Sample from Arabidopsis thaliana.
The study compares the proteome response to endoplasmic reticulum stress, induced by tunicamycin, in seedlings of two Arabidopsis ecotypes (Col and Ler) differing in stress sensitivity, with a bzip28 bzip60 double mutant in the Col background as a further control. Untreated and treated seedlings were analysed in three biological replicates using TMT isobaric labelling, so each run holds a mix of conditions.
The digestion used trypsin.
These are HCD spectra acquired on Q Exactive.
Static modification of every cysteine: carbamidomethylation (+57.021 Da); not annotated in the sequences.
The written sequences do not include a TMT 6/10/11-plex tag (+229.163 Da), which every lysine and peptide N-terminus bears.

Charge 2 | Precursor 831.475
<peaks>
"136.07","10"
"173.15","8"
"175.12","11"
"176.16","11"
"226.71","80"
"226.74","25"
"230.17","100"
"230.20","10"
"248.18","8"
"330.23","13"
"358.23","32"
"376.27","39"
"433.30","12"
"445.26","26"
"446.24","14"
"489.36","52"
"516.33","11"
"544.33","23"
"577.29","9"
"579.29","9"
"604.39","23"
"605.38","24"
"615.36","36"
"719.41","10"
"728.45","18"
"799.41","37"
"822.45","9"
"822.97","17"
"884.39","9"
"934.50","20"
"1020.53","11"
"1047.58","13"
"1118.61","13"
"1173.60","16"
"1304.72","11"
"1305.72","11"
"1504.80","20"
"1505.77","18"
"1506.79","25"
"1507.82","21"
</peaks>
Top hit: QSVALSQDDLK 99%
Backbone bonds with an ion: 9 of 10
Precursor neutral mass: 1660.935 Da
Cleavage: one end was not made by the enzyme
Residues whose order the peaks leave open: S6-Q7
Ion assignments: 230.17 cleaved tag | 330.23 a1 | 358.23 b1 | 376.27 y1 | 445.26 b2 | 489.36 y2 | 516.33 a3 | 544.33 b3 | 604.39 y3 | 615.36 b4 | 719.41 y4 | 728.45 b5 | 822.45 precursor-H2O++ | 822.97 precursor-NH3++ | 934.50 y6 | 1047.58 y7 | 1118.61 y8 | 1173.60 b9 | 1304.72 y10 | 1305.72 y10 isotope